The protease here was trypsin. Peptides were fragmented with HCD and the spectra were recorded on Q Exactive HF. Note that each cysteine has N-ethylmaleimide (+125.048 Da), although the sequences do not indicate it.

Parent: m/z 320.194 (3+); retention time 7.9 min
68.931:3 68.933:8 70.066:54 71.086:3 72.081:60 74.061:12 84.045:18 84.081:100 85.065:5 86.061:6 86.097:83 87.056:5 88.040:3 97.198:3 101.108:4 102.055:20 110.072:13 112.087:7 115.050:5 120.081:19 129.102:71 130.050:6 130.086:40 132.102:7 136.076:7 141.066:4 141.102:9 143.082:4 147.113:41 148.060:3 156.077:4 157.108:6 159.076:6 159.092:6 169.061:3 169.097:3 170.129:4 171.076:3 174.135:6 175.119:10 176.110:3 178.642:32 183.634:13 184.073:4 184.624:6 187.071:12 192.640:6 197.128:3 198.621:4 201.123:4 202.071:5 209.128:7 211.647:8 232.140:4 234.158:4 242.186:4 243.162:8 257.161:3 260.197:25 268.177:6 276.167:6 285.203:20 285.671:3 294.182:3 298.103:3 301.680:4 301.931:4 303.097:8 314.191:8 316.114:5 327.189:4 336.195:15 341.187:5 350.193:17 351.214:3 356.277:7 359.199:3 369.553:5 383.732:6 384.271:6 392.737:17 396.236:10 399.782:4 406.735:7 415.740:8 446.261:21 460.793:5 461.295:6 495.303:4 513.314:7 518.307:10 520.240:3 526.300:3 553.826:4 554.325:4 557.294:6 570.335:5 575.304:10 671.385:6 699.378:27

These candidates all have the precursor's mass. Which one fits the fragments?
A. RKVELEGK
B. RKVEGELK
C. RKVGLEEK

Option: B; peptide: RKVEGELK.

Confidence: 0.98
Assigned peaks:
ion	m/z
immonium V	72.081
y1++	74.061
immonium E-H2O	84.045
immonium K-NH3	84.081
immonium L/I	86.097
immonium K	101.108
immonium E	102.055
immonium R-NH3	112.087
y1-H2O	129.102
y1-NH3	130.086
y1	147.113
int(EG-CO)	159.076
int(EG-H2O)	169.061
b3-H2O++	183.634
int(EG)	187.071
b3++	192.640
y2-H2O	242.186
b4++	257.161
y2	260.197
b2-NH3	268.177
b2	285.203
b5++	285.671
int(EGE-H2O)	298.103
parent-H2O+++	314.191
int(EGE)	316.114
b6-H2O++	341.187
b6++	350.193
a3	356.277
b3	384.271
b7++	406.735
y4	446.261
b4-H2O	495.303
b4	513.314
y5-H2O	557.294
b5	570.335
y5	575.304
a6	671.385
b6	699.378